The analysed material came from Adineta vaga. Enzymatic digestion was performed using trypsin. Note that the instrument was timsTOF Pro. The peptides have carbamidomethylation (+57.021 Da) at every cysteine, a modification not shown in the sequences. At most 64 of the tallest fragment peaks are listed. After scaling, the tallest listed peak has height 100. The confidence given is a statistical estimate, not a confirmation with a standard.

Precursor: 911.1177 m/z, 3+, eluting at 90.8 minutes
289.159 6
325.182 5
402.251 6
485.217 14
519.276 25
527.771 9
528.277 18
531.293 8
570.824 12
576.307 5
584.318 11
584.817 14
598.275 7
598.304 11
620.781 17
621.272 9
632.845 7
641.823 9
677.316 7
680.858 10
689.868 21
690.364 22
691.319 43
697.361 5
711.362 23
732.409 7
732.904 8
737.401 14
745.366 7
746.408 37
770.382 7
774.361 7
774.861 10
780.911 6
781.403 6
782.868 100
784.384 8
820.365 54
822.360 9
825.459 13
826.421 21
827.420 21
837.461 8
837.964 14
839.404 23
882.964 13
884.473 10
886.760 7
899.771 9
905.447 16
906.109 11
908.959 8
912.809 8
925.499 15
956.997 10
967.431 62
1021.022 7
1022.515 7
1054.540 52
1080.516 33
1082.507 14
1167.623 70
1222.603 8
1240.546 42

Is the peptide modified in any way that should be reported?
No.

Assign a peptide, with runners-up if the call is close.
KPEDQILTELPNICLFECELNR
Match confidence: very high

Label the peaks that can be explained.
- 289.159: y2
- 402.251: y3
- 485.217: int. PNIC
- 527.771: b9++
- 531.293: y4
- 584.318: b10++
- 584.817: b10++ isotope
- 598.275: b5
- 598.304: int. PNICL
- 620.781: y9++
- 632.845: b11++
- 677.316: y10++
- 680.858: b12-H2O++
- 689.868: b12++
- 690.364: b12++ isotope
- 691.319: y5
- 711.362: b6
- 737.401: b13-H2O++
- 745.366: int. PNICLF
- 746.408: b13++
- 774.361: y12-NH3++
- 774.861: y12-NH3++ isotope
- 782.868: y12++
- 820.365: y6
- 826.421: b14++
- 839.404: y13++
- 882.964: b15++
- 905.447: p-NH3+++
- 925.499: b8
- 967.431: y7
- 1021.022: b17++
- 1054.540: b9
- 1080.516: y8
- 1167.623: b10
- 1240.546: y9

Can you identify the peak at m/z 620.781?
The peak at m/z 620.781 is y9++: the last 9 residues (CLFECELNR), charge 2+.

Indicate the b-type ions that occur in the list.
b5, b6, b8, b9, b10, b11, b12, b13, b14, b15 and b17.

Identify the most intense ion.
m/z: 782.868 | Ion: y12++ | Description: the last 12 residues (PNICLFECELNR), charge 2+